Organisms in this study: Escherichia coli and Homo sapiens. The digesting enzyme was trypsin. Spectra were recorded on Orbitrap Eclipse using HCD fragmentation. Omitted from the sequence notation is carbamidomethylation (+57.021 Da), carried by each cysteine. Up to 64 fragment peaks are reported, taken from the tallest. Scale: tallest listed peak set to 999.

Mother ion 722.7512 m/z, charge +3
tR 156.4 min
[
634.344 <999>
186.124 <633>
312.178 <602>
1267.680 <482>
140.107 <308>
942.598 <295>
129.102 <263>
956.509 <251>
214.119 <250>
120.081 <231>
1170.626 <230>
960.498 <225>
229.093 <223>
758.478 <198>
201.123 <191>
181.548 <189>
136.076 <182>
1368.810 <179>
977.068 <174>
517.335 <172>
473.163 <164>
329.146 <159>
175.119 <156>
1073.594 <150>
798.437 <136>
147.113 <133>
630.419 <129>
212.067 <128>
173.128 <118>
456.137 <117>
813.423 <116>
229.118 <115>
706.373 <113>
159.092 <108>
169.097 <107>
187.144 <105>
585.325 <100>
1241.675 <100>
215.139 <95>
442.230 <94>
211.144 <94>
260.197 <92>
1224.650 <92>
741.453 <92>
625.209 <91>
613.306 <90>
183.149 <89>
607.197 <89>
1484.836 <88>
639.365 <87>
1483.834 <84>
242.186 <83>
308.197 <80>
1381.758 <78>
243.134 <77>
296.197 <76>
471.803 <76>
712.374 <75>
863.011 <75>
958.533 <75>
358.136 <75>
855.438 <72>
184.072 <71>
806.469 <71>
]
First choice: NVDILKDPETVK[Propionyl]QLGSILK
Assignment confidence: 90%
Could also be: none close
Modified residues: propionylation on K12 | Molecular formula: C97H168N24O31 | Mass error: +0.5 ppm | Matched intensity: 34% | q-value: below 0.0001 | Protein: Exportin-1 (XPO1, O14980) | Location: 675-693 | Observed mass: 2165.232 Da | Stretches of unproven order: N1-V2, P8-V11, G15-S16
Annotation: [(129.102, "y1-H2O"), (147.113, "y1"), (186.124, "a2"), (187.144, "y3^2"), (214.119, "b2"), (242.186, "y2-H2O"), (260.197, "y2"), (329.146, "b3"), (442.230, "b4"), (471.803, "y8^2"), (517.335, "y5"), (630.419, "y6"), (741.453, "y7-NH3"), (758.478, "y7"), (798.437, "b7"), (806.469, "y14^2"), (863.011, "y15^2"), (942.598, "y8"), (977.068, "y17^2"), (1224.650, "b11"), (1368.810, "y12"), (1483.834, "y13"), (1484.836, "y13+i")]